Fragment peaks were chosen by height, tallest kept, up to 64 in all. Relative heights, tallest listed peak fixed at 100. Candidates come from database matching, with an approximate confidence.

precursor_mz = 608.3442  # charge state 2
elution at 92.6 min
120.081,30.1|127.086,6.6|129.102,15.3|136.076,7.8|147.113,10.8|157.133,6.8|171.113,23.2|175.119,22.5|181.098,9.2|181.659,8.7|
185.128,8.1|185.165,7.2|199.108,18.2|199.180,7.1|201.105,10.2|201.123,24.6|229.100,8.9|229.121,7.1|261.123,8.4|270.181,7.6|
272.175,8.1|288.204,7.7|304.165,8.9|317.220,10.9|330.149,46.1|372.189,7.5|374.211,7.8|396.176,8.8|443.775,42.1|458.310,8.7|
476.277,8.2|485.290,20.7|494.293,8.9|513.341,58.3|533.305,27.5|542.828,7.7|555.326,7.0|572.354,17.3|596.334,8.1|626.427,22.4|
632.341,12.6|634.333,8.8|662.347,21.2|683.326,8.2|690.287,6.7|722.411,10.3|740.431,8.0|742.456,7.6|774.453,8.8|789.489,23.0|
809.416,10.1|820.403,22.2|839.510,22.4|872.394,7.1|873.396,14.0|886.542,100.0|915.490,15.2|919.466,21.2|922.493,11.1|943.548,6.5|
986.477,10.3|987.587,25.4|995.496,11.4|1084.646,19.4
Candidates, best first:
  MPTPYLPVGLK - very strong
Theoretical neutral mass: 1214.6733 Da
Error: +0.4 ppm
Source protein: Conserved protein (Rv1769, O06802)
Residues: 336-346
Taxon: Mycobacterium tuberculosis
Precursor neutral mass: 1214.674 Da
Order not shown by the fragments: P7-V8, G9-L10
Peak annotations:
120.081,30.1 = unknown|127.086,6.6 = unknown|129.102,15.3 = y1-H2O|136.076,7.8 = imm(Y)|147.113,10.8 = y1|157.133,6.8 = unknown|171.113,23.2 = GL internal|175.119,22.5 = unknown|181.098,9.2 = PT-H2O internal|181.659,8.7 = unknown|
185.128,8.1 = unknown|185.165,7.2 = unknown|199.108,18.2 = PT internal|199.180,7.1 = unknown|201.105,10.2 = a2|201.123,24.6 = unknown|229.100,8.9 = b2|229.121,7.1 = unknown|261.123,8.4 = PY internal|270.181,7.6 = VGL internal|
272.175,8.1 = unknown|288.204,7.7 = unknown|304.165,8.9 = unknown|317.220,10.9 = y3|330.149,46.1 = b3|372.189,7.5 = unknown|374.211,7.8 = PYL internal|396.176,8.8 = unknown|443.775,42.1 = y8 2+|458.310,8.7 = unknown|
476.277,8.2 = unknown|485.290,20.7 = y9-H2O 2+|494.293,8.9 = y9 2+|513.341,58.3 = y5|533.305,27.5 = unknown|542.828,7.7 = y10 2+|555.326,7.0 = unknown|572.354,17.3 = unknown|596.334,8.1 = unknown|626.427,22.4 = y6|
632.341,12.6 = unknown|634.333,8.8 = unknown|662.347,21.2 = unknown|683.326,8.2 = unknown|690.287,6.7 = unknown|722.411,10.3 = unknown|740.431,8.0 = unknown|742.456,7.6 = unknown|774.453,8.8 = unknown|789.489,23.0 = y7|
809.416,10.1 = unknown|820.403,22.2 = unknown|839.510,22.4 = unknown|872.394,7.1 = unknown|873.396,14.0 = unknown|886.542,100.0 = y8|915.490,15.2 = unknown|919.466,21.2 = unknown|922.493,11.1 = unknown|943.548,6.5 = unknown|
986.477,10.3 = unknown|987.587,25.4 = y9|995.496,11.4 = unknown|1084.646,19.4 = y10

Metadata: The origin of the sample is Mycobacterium tuberculosis H37Rv. Peptides were produced with trypsin as the protease. These spectra were measured on Orbitrap Eclipse.